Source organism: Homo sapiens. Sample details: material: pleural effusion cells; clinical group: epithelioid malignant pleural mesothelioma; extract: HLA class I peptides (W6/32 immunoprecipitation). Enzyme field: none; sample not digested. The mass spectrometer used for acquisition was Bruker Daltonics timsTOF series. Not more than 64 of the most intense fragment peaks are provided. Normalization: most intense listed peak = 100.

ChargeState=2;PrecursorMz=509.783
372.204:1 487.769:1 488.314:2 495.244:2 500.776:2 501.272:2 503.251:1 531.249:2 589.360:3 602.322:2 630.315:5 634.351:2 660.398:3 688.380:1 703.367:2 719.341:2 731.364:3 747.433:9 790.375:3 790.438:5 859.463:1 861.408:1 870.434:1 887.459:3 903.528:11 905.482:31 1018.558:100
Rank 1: DRSATVTRL
Conf.: 99%
PTMs: none | Elemental formula: C41H75N15O15 | Share of listed intensity explained: 76% | Backbone bonds with an ion: 8 of 8 | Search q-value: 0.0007 | Taxon: Homo sapiens
Ions assigned:
372.204:1 [unassigned] 487.769:1 [unassigned] 488.314:2 [y4] 495.244:2 [unassigned] 500.776:2 [p-H2O^2] 501.272:2 [p-NH3^2] 503.251:1 [a5] 531.249:2 [b5] 589.360:3 [y5] 602.322:2 [a6] 630.315:5 [b6] 634.351:2 [unassigned] 660.398:3 [y6] 688.380:1 [unassigned] 703.367:2 [a7] 719.341:2 [unassigned] 731.364:3 [b7] 747.433:9 [y7] 790.375:3 [unassigned] 790.438:5 [unassigned] 859.463:1 [a8] 861.408:1 [unassigned] 870.434:1 [b8-NH3] 887.459:3 [b8] 903.528:11 [y8] 905.482:31 [unassigned] 1018.558:100 [p]